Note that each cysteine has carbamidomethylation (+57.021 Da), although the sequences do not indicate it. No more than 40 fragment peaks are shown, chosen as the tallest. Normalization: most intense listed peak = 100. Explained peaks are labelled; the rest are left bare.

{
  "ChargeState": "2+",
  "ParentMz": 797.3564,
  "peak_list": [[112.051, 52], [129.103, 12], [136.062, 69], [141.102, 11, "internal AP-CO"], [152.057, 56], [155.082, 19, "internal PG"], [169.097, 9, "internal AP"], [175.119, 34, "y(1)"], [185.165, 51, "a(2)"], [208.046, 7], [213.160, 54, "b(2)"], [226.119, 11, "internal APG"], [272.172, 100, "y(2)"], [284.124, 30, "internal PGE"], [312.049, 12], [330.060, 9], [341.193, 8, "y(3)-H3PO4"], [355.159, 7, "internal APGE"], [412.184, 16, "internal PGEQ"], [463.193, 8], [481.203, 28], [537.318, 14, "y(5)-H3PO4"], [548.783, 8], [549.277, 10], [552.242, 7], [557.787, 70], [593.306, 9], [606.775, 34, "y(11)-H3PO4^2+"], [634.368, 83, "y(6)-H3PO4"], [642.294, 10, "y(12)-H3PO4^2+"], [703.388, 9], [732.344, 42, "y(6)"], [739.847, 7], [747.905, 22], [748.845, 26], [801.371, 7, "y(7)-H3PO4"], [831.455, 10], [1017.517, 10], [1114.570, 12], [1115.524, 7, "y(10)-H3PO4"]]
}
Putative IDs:
1. LVAPGEQS(+79.97)PPVS(+79.97)PR (prob. 0.99)
Formula: C63H106N18O26P2
Precursor error: -1.2 ppm
Matched intensity: 55%
Cleavages seen: 4 of 13
Neutral mass: 1592.698 Da

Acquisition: The sample was prepared from Neurospora crassa. Which instrument? Q Exactive.